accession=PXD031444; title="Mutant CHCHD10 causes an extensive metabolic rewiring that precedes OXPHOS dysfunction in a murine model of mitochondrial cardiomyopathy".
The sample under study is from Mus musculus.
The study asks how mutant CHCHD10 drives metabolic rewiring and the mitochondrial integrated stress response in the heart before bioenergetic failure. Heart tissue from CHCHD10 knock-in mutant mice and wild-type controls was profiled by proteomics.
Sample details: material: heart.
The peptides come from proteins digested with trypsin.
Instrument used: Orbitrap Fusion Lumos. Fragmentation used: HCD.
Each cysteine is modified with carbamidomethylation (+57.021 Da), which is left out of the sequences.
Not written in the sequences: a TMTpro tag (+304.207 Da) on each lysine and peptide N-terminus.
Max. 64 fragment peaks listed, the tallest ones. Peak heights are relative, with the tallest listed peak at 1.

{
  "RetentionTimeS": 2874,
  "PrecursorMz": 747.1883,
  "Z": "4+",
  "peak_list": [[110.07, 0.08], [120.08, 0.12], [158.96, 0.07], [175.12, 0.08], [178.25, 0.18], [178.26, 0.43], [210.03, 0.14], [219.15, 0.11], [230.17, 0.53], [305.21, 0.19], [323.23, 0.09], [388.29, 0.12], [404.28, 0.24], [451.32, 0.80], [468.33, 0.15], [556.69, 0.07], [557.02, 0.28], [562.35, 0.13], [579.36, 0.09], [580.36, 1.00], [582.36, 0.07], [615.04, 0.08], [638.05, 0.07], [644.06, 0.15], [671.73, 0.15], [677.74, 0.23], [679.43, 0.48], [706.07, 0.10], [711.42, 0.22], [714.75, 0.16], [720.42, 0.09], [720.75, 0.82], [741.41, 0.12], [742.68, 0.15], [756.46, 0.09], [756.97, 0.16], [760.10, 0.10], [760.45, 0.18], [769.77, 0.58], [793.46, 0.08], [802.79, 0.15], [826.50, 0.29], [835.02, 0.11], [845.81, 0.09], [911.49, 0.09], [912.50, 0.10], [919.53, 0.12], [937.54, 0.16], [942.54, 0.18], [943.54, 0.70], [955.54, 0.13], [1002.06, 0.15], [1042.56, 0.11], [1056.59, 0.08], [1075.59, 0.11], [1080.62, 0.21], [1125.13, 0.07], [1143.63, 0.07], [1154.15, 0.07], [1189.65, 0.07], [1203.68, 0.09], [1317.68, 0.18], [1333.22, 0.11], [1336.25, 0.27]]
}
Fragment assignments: 451.32 [y1]; 580.36 [y2]; 679.43 [y3]; 826.50 [y4]; 955.54 [y5]; 1056.59 [y6]; 1143.63 [y7]; 1317.68 [y9]; 1075.59 [y14^2]; 404.28 [b1]; 468.33 [b3^2]; 835.02 [b7^2]; 557.02 [b7^3]; 615.04 [b9^3]; 644.06 [b10^3]; 677.74 [b11^3]; 1080.62 [b12^2]; 720.75 [b12^3]; 1154.15 [b13^2]; 769.77 [b13^3]; 1203.68 [b14^2]; 802.79 [b14^3]; 845.81 [b15^3]; 562.35 [y2-H2O]; 937.54 [y5-H2O]; 742.68 [parent-H2O^4]; 120.08 [Imm-F]; 305.21 [whole tag]
Top candidate: VKVGKEDSSSTEFVEK [near certain, 99%]
Mods: only the fixed ones
Molecular formula: C108[13C]28H225N23[15N]8O41
Bonds covered: 11 of 15
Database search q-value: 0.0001
Residues the ladder does not order: G4-D7